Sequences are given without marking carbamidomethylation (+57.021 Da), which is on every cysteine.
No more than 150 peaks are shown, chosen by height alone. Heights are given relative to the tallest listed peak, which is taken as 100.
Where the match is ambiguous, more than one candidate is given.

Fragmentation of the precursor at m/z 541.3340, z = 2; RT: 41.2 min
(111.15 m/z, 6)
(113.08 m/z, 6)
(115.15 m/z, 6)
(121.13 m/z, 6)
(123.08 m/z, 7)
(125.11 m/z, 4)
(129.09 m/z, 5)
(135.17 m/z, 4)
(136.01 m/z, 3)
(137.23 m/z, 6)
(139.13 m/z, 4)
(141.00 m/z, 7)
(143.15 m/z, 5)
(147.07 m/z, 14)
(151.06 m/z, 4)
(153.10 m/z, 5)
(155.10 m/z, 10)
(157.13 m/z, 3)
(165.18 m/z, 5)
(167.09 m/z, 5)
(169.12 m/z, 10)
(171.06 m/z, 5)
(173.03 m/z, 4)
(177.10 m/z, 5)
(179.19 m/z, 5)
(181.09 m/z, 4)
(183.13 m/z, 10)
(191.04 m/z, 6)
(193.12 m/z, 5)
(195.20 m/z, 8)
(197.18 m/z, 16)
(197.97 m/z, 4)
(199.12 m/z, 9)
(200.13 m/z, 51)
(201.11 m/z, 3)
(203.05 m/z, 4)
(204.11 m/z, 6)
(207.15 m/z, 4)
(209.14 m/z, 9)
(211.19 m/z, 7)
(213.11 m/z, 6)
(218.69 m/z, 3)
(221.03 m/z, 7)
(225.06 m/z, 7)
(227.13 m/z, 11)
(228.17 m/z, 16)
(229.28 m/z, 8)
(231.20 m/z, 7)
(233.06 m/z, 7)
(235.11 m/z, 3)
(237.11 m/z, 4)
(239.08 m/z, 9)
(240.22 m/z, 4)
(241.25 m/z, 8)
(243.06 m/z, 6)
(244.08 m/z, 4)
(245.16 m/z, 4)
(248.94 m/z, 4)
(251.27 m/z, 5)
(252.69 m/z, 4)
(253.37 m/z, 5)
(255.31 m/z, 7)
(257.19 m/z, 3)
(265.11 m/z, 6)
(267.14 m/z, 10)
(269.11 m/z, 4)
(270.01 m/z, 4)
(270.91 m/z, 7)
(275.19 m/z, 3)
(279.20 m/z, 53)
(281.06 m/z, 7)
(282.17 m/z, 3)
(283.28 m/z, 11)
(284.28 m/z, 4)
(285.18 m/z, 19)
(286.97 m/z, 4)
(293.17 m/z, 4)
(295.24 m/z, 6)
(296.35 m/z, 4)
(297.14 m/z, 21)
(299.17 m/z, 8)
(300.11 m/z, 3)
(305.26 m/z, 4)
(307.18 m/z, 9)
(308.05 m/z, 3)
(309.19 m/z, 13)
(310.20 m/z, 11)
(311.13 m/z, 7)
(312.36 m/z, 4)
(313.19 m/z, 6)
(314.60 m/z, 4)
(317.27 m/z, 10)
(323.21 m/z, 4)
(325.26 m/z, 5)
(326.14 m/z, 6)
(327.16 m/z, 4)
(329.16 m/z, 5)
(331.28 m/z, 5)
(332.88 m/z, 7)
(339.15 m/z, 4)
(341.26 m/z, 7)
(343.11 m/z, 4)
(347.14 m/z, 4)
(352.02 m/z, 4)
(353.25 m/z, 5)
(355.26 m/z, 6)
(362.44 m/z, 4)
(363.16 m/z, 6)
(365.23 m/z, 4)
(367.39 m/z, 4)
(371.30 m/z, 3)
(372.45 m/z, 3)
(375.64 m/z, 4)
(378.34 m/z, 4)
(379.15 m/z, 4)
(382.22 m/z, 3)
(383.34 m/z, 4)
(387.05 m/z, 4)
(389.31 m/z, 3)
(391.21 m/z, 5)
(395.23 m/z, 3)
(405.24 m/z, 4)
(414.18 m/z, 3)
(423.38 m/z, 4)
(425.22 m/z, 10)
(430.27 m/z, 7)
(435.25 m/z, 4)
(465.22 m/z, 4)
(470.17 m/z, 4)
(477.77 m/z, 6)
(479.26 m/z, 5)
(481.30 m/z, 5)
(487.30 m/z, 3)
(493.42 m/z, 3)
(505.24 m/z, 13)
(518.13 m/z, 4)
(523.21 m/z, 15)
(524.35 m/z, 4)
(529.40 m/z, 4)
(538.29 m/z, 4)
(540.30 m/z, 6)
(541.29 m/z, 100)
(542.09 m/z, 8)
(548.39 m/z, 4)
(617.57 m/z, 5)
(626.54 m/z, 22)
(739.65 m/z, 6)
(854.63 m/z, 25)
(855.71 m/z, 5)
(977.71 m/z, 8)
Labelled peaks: 147.07 (y1), 204.11 (y2), 317.27 (y3), 430.27 (y4), 529.40 (y5), 626.54 (y6), 739.65 (y7), 854.63 (y8), 228.17 (b2), 211.19 (b2-NH3), 325.26 (b3-H2O), 326.14 (b3-NH3), 200.13 (a2), 855.71 (y8 isotope)
Call: NIDLPVILGK, probability 99%
PTMs: none; Chemical formula: C50H88N12O14; Calculated mass: 1080.6543 Da; Explained intensity: 17%; Bonds covered: 8 of 9; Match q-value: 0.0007; Order not shown by the fragments: N1-I2

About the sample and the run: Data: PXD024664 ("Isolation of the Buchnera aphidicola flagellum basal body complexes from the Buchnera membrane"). Organism of origin: Buchnera aphidicola str. APS (Acyrthosiphon pisum). The sample was digested using trypsin. MS used: Orbitrap Fusion. Expect fragment mass errors of up to 0.5 m/z.